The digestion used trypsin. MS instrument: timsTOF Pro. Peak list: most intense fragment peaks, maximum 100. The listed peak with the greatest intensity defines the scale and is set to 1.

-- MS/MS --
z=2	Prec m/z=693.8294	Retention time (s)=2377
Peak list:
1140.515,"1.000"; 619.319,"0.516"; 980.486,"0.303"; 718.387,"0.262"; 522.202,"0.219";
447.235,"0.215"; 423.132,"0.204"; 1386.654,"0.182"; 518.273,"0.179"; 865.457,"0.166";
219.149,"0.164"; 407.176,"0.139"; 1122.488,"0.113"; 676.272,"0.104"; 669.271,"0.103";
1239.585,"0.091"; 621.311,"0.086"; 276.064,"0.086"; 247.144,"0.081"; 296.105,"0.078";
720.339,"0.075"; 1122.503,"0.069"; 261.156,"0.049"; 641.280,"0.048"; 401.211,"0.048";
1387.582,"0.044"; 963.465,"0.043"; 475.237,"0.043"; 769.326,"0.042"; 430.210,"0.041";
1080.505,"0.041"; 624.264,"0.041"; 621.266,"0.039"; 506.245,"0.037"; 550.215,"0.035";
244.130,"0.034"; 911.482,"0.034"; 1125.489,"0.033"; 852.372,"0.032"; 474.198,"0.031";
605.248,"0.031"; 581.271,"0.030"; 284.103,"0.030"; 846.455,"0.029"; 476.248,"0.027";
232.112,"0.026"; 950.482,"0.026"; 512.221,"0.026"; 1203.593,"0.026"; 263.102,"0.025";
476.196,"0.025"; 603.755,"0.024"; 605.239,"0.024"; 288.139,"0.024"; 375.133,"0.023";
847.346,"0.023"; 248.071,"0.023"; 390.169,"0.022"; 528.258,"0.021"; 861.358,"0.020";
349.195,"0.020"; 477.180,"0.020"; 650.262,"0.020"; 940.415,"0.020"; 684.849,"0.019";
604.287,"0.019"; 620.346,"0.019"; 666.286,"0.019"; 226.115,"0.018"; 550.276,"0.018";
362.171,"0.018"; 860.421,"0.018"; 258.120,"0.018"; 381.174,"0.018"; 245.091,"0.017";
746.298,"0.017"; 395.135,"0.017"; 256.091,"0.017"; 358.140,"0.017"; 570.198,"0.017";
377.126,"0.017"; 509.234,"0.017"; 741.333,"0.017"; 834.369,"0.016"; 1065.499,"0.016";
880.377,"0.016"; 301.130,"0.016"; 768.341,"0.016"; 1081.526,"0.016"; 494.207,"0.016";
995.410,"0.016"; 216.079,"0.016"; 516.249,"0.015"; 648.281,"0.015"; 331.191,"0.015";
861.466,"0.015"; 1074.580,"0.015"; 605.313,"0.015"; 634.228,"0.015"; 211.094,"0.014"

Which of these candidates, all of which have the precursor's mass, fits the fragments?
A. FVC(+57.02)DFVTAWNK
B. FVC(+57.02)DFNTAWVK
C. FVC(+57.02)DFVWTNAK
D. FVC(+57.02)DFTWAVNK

Result: A, FVC(+57.02)DFVTAWNK. The b and y ions that match come to 15 for A, 9 for B, 11 for C and 10 for D.

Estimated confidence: 99%
Interpreted peaks: a2 at 219.149; y2-NH3 at 244.130; b2 at 247.144; int(C(+57.02)D-CO) at 248.071; y2 at 261.156; int(DF) at 263.102; int(C(+57.02)D) at 276.064; int(WN) at 301.130; int(DFV) at 362.171; int(VC(+57.02)D) at 375.133; b3 at 407.176; int(C(+57.02)DF) at 423.132; y3-NH3 at 430.210; y3 at 447.235; a4 at 494.207; y4 at 518.273; b4 at 522.202; y5 at 619.319; a5 at 641.280; b5 at 669.271; y6 at 718.387; b6 at 768.341; y7 at 865.457; b8 at 940.415; y8-NH3 at 963.465; y8 at 980.486; y9-H2O at 1122.503; y9 at 1140.515; y10 at 1239.585; p at 1386.654